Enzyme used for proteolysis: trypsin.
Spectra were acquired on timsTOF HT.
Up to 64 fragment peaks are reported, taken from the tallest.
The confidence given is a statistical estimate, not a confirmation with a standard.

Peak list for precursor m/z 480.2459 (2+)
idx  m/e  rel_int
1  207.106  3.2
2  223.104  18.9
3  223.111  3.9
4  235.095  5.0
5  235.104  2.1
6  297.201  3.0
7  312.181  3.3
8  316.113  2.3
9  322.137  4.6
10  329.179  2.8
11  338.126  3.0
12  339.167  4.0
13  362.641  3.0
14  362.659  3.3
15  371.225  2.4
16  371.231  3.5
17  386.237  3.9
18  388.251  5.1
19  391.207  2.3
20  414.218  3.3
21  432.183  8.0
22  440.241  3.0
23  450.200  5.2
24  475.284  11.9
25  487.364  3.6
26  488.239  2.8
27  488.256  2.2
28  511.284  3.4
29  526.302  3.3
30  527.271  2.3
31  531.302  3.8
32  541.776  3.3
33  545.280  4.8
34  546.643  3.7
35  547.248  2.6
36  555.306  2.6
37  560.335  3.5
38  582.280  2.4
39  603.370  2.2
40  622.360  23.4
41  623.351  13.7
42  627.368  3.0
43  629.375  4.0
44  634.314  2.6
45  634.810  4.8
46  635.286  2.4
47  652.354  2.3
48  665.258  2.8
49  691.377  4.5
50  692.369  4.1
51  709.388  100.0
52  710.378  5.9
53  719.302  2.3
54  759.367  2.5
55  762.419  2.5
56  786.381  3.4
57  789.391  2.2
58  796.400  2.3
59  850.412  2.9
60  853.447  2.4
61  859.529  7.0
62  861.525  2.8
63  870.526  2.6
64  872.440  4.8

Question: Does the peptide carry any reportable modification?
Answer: No modification to report.

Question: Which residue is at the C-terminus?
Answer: Lysine, symbol K.

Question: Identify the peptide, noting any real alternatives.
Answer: SYSFSQLK - 0.99

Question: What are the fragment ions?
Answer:
- 223.111: a(2)
- 322.137: int. SFS
- 329.179: int. SQL
- 338.126: b(3)
- 371.231: y(3)-NH3
- 388.251: y(3)
- 475.284: y(4)
- 622.360: y(5)
- 691.377: y(6)-H2O
- 692.369: y(6)-NH3
- 709.388: y(6)
- 872.440: y(7)

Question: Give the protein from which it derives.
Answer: Acetate--CoA ligase (NEF87_005086, A0ABY6HZQ2), residues 112 to 119.

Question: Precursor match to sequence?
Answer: theoretical_mz=480.2453; error=+1.3 ppm.

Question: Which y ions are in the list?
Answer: y3, y4, y5, y6 and y7.